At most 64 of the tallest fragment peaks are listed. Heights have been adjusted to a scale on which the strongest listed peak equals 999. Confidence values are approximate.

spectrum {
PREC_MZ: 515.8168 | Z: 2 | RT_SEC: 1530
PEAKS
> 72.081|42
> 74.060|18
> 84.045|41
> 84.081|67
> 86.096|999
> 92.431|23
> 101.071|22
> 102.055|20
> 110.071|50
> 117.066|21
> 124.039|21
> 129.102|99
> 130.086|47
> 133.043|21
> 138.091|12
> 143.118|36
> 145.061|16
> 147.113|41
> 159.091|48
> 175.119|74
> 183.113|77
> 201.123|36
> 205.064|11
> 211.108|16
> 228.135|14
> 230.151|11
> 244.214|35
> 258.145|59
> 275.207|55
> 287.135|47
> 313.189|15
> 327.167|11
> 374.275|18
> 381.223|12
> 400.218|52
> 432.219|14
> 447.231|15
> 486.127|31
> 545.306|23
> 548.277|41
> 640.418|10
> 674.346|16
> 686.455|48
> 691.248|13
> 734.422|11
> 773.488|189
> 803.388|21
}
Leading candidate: SGISAQLVKK - confident
Modified residues: none | Calculated mass: 1029.6182 Da | Intensity explained: 77% | Cleavages seen: 6 of 9 | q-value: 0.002
Ion assignments: 72.081 -> immonium V | 84.045 -> immonium Q-NH3 | 84.081 -> immonium K-NH3 | 86.096 -> immonium L/I | 101.071 -> immonium Q | 117.066 -> a2 | 129.102 -> y1-H2O | 130.086 -> y1-NH3 | 145.061 -> b2 | 147.113 -> y1 | 183.113 -> IS-H2O internal | 201.123 -> IS internal | 230.151 -> a3 | 258.145 -> b3 | 275.207 -> y2 | 287.135 -> SAQ internal | 313.189 -> AQL internal | 327.167 -> b4-H2O | 374.275 -> y3 | 400.218 -> ISAQ internal | 686.455 -> y6 | 773.488 -> y7

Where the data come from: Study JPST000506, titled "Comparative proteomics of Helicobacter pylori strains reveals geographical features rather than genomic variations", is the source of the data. The sample: organism: Helicobacter pylori. Cleaved with trypsin.